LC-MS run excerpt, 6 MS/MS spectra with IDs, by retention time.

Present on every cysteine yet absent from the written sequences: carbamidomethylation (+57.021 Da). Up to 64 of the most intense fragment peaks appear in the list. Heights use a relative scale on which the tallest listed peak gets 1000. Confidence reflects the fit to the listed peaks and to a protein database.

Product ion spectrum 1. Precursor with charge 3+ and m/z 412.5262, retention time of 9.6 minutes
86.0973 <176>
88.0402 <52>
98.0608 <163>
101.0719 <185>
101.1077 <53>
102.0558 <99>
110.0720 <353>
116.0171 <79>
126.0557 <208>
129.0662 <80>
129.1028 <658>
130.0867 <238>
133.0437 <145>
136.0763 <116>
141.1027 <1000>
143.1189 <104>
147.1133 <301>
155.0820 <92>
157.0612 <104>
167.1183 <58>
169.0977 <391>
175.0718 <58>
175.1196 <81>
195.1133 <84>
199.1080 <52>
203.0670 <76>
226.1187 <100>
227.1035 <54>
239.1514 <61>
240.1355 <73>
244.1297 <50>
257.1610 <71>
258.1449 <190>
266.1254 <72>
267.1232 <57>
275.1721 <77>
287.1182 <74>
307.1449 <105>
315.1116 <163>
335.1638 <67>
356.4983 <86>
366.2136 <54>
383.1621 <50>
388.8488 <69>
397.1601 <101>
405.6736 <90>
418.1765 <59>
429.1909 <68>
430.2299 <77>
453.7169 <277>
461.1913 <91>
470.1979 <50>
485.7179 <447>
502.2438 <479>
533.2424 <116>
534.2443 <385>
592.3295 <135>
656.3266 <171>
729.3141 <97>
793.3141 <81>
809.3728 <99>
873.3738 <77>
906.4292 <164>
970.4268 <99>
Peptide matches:
* APPPGCPM(ox)HQK - confident, 99%
Assigned peaks: 101.0719 [imm(Q)], 101.1077 [imm(K)], 110.0720 [imm(H)], 129.1028 [y1-H2O], 130.0867 [y1-NH3], 133.0437 [imm(C(cam))], 141.1027 [a2], 147.1133 [y1], 169.0977 [b2], 257.1610 [y2-H2O], 258.1449 [y2-NH3], 275.1721 [y2], 315.1116 [int. PGC], 356.4983 [y9(3+)], 388.8488 [y10(3+)], 453.7169 [y8-CH4SO(2+)], 485.7179 [y8(2+)], 502.2438 [y9-CH4SO(2+)], 534.2443 [y9(2+)], 656.3266 [y5], 809.3728 [y7-CH4SO], 873.3738 [y7], 906.4292 [y8-CH4SO], 970.4268 [y8]

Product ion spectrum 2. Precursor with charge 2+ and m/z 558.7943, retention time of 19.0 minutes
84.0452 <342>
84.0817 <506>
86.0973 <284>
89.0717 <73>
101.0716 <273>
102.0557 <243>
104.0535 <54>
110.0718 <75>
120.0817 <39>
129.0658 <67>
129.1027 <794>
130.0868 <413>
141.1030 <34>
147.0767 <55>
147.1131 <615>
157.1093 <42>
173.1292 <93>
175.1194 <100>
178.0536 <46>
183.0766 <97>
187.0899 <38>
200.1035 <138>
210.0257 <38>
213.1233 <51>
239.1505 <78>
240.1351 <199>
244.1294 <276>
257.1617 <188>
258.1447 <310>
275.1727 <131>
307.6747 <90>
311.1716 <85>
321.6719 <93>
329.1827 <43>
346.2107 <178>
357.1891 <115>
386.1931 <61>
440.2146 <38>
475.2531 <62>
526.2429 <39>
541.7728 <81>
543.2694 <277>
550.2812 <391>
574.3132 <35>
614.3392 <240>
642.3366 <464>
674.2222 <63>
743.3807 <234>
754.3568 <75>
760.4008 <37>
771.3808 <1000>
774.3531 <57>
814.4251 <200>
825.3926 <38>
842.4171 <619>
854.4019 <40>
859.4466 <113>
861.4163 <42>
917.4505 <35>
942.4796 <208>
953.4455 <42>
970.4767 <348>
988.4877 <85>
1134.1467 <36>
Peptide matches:
* RAEWVEAQK - confident, 99%
Assigned peaks: 84.0452 [imm(E-H2O)], 84.0817 [imm(K-NH3)], 101.0716 [imm(Q)], 102.0557 [imm(E)], 129.1027 [y1-H2O], 130.0868 [y1-NH3], 147.1131 [y1], 200.1035 [int. AQ], 257.1617 [y2-H2O], 258.1447 [y2-NH3], 275.1727 [y2], 321.6719 [b5(2+)], 329.1827 [y3-NH3], 346.2107 [y3], 357.1891 [b3], 386.1931 [b6(2+)], 475.2531 [y4], 526.2429 [b4-NH3], 543.2694 [b4], 550.2812 [parent-NH3(2+)], 614.3392 [a5], 642.3366 [b5], 743.3807 [y6-NH3], 754.3568 [b6-NH3], 760.4008 [y6], 771.3808 [b6], 814.4251 [a7], 825.3926 [b7-NH3], 842.4171 [b7], 942.4796 [a8], 953.4455 [b8-NH3], 970.4767 [b8]

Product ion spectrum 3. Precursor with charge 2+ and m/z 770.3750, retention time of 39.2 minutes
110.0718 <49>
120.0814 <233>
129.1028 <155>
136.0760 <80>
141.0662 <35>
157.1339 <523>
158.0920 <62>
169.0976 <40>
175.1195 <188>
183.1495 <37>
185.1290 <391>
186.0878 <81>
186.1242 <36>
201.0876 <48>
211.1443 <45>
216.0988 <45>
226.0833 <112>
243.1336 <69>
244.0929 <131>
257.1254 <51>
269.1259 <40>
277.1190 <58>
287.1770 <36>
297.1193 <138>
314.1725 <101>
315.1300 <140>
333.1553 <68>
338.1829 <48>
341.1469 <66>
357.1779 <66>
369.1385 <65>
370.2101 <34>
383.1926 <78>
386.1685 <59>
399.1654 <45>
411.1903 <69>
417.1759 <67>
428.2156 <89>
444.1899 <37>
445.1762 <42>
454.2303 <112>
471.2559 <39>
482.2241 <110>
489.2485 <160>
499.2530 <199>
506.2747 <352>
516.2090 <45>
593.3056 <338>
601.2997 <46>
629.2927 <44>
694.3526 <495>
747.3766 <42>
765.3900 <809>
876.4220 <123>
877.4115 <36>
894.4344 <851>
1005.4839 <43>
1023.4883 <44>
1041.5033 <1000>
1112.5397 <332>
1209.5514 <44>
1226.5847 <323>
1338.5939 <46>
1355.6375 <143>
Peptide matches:
* ALENAFEATSPAYR - confident, 99%
Assigned peaks: 120.0814 [imm(F)], 136.0760 [imm(Y)], 157.1339 [a2], 158.0920 [y1-NH3], 169.0976 [int. PA], 175.1195 [y1], 185.1290 [b2], 186.0878 [int. NA], 201.0876 [int. EA], 216.0988 [int. EN-CO], 226.0833 [int. EN-H2O], 243.1336 [int. LE], 244.0929 [int. EN], 277.1190 [int. FE], 297.1193 [int. ENA-H2O], 314.1725 [b3], 315.1300 [int. ENA], 333.1553 [int. NAF], 338.1829 [y2], 357.1779 [int. LEN], 411.1903 [b4-NH3], 428.2156 [b4], 471.2559 [a5], 482.2241 [b5-NH3], 489.2485 [y4-NH3], 499.2530 [b5], 506.2747 [y4], 593.3056 [y5], 629.2927 [b6-NH3], 694.3526 [y6], 747.3766 [y7-H2O], 765.3900 [y7], 876.4220 [y8-H2O], 877.4115 [y8-NH3], 894.4344 [y8], 1023.4883 [y9-H2O], 1041.5033 [y9], 1112.5397 [y10], 1209.5514 [y11-NH3], 1226.5847 [y11], 1338.5939 [y12-NH3], 1355.6375 [y12]

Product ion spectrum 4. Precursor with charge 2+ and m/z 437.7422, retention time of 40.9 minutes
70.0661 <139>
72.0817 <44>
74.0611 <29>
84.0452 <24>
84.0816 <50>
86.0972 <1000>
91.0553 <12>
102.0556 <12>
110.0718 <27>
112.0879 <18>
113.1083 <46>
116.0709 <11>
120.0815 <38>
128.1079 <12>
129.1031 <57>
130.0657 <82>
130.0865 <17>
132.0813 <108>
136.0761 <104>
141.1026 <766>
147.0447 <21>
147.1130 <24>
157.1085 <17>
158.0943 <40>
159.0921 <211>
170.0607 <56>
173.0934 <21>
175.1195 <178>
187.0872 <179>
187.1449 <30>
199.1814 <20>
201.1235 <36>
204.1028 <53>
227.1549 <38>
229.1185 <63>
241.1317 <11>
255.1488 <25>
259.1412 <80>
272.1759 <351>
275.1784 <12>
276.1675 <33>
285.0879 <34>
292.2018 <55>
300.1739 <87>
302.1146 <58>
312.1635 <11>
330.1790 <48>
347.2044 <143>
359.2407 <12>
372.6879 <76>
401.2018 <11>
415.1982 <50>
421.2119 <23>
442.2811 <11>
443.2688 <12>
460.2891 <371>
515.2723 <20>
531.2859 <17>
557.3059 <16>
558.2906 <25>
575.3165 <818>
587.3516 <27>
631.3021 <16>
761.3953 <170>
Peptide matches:
* LWDLATR - confident, 99%
Assigned peaks: 74.0611 [imm(T)], 86.0972 [imm(L/I)], 112.0879 [imm(R-NH3)], 157.1085 [y1-H2O], 158.0943 [y1-NH3], 159.0921 [imm(W)], 173.0934 [int. AT], 175.1195 [y1], 201.1235 [int. DL-CO], 229.1185 [int. DL], 259.1412 [y2-NH3], 272.1759 [a2], 276.1675 [y2], 300.1739 [b2], 302.1146 [int. WD], 330.1790 [y3-NH3], 347.2044 [y3], 372.6879 [y6-NH3(2+)], 401.2018 [int. DLAT], 415.1982 [b3], 442.2811 [y4-H2O], 460.2891 [y4], 557.3059 [y5-H2O], 558.2906 [y5-NH3], 575.3165 [y5], 761.3953 [y6]

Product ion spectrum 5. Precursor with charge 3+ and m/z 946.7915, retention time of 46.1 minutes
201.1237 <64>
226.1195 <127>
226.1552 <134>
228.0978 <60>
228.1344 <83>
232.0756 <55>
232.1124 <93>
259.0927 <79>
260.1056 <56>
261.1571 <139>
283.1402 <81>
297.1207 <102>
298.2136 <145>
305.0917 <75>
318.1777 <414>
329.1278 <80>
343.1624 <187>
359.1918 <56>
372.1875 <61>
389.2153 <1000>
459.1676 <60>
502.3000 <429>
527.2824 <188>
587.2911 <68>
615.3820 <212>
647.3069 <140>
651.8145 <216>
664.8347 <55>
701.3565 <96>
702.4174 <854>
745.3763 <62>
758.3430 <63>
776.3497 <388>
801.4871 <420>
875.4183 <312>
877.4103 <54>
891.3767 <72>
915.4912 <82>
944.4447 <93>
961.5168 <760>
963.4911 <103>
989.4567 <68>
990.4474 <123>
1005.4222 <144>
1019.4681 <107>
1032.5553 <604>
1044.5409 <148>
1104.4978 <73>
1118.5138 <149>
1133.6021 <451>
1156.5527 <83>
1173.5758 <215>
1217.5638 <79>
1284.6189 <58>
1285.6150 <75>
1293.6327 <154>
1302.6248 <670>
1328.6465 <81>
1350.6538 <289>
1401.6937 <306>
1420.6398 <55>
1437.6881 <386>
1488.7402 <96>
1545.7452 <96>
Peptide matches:
* AILNDPKYEEEVSGCTACVSLIAGNK - confident, 99%
Assigned peaks: 201.1237 [int. SL], 226.1552 [int. PK], 228.1344 [int. LN], 232.0756 [int. AC], 232.1124 [int. CV-CO], 259.0927 [int. EE], 260.1056 [int. CV], 261.1571 [y2], 298.2136 [b3], 305.0917 [int. SGC], 318.1777 [y3], 343.1624 [int. LND], 372.1875 [y4-NH3], 389.2153 [y4], 502.3000 [y5], 527.2824 [b5], 587.2911 [b10(2+)], 615.3820 [y6], 647.3069 [int. PKYEE], 651.8145 [b11(2+)], 701.3565 [b12(2+)], 702.4174 [y7], 776.3497 [int. PKYEEE], 801.4871 [y8], 915.4912 [b8], 961.5168 [y9], 1032.5553 [y10], 1044.5409 [b9], 1133.6021 [y11], 1156.5527 [y21(2+)], 1173.5758 [b10], 1284.6189 [b11-H2O], 1285.6150 [b11-H2O M+1], 1293.6327 [y12], 1302.6248 [b11], 1350.6538 [y13], 1401.6937 [b12], 1437.6881 [y14], 1488.7402 [b13], 1545.7452 [b14]

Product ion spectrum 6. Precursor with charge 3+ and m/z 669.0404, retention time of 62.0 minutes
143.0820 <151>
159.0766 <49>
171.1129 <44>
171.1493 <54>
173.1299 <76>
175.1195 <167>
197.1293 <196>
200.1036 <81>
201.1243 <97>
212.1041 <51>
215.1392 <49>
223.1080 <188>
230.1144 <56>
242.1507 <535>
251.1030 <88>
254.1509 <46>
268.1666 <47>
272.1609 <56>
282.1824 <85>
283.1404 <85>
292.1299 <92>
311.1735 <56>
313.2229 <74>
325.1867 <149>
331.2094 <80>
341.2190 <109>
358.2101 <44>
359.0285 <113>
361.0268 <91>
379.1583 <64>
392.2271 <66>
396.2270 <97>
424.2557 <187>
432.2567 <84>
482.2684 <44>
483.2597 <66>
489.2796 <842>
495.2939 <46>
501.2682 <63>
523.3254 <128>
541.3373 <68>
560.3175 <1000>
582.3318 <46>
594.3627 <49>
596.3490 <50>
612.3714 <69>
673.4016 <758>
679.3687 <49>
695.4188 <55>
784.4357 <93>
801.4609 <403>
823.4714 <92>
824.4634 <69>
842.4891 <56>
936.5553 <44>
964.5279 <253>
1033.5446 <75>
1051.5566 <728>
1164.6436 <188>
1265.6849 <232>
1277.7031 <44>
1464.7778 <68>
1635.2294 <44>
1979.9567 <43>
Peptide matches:
* AAVVSLAQTISYQLAGTGVR - confident, 99%
Assigned peaks: 143.0820 [b2], 159.0766 [int. GT], 171.1129 [int. AV], 173.1299 [int. SL-CO], 175.1195 [y1], 197.1293 [int. TI-H2O], 200.1036 [int. AQ], 201.1243 [int. SL], 212.1041 [int. QT-H2O], 215.1392 [int. TI], 223.1080 [int. SY-CO], 230.1144 [int. QT], 242.1507 [b3], 251.1030 [int. SY], 254.1509 [int. SLA-H2O], 272.1609 [int. SLA], 292.1299 [int. YQ], 313.2229 [a4], 331.2094 [y3], 341.2190 [b4], 392.2271 [y8-H2O(2+)], 432.2567 [y4], 489.2796 [y5], 523.3254 [b6-H2O], 541.3373 [b6], 560.3175 [y6], 594.3627 [b7-H2O], 612.3714 [b7], 673.4016 [y7], 784.4357 [y8-NH3], 801.4609 [y8], 823.4714 [b9-H2O], 936.5553 [b10-H2O], 964.5279 [y9], 1033.5446 [y10-H2O], 1051.5566 [y10], 1164.6436 [y11], 1265.6849 [y12], 1464.7778 [y14]

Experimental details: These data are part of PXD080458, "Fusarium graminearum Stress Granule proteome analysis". This sample is of Fusarium graminearum origin. Peptides were produced with trypsin as the protease. Data acquired on Q Exactive.